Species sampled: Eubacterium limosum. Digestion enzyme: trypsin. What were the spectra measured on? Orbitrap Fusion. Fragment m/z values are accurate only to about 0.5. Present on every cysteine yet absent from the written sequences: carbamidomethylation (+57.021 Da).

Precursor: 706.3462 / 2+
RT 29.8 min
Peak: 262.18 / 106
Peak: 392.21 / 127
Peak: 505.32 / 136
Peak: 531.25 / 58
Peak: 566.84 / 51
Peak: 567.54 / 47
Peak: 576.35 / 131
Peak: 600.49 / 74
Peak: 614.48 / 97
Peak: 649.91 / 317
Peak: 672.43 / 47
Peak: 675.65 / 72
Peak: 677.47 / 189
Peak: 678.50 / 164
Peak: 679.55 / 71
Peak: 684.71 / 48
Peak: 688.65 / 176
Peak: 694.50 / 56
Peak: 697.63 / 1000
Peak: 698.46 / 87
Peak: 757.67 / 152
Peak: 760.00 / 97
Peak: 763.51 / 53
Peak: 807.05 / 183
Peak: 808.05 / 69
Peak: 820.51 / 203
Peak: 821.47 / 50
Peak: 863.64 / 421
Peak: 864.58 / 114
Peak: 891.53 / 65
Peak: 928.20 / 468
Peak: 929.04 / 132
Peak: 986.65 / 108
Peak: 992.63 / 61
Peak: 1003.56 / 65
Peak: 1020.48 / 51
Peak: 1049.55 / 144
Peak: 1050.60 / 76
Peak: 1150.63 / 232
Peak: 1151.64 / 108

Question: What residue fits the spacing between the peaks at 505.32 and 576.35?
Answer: The distance between the peaks is 71.03, which fits the residue mass of alanine (A), 71.04.

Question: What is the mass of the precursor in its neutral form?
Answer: 1410.678 Da; that is (m/z − 1.00728) times 2.

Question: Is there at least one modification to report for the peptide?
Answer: No, none to report.

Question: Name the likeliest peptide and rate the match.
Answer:
#1 FNTGEWTALGTSK, confident

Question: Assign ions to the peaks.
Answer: [(262.18, "b2"), (392.21, "y4"), (505.32, "y5"), (531.25, "b5-18"), (566.84, "y11-18^2"), (576.35, "y6"), (677.47, "y7"), (697.63, "precursor-18^2"), (863.64, "y8"), (864.58, "y8+i"), (992.63, "y9"), (1003.56, "b9-17"), (1020.48, "b9"), (1049.55, "y10"), (1050.60, "y10+i"), (1150.63, "y11"), (1151.64, "y11+i")]

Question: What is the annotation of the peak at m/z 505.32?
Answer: It is y5 at m/z 505.32: the last 5 residues (LGTSK), charge 1+.

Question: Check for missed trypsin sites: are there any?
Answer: None present.